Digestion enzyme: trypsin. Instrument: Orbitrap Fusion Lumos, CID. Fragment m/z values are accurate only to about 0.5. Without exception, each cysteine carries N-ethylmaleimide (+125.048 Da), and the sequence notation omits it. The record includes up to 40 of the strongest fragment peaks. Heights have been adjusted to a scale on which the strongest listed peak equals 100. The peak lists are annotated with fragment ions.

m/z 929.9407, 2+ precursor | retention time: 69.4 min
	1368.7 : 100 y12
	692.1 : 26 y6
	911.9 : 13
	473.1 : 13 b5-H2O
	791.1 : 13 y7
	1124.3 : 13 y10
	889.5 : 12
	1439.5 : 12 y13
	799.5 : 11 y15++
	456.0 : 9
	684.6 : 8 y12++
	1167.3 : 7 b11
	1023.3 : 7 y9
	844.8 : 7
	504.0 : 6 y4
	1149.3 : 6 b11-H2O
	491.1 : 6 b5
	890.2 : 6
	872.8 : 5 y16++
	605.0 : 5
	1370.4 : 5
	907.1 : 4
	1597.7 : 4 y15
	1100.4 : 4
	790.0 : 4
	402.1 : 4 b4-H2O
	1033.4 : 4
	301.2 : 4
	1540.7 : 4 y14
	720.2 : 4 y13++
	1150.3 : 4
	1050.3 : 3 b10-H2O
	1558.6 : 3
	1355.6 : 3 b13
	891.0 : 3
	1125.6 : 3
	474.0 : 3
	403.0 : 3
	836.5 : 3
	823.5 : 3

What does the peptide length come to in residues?
The peptide is 17 residues long.

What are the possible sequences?
NFGTAPFTTMVSTSQNR (firm)

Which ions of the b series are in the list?
b5, b11 and b13.

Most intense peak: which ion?
m/z 1368.7 corresponds to y12, i.e. the last 12 residues (PFTTMVSTSQNR), charge 1+.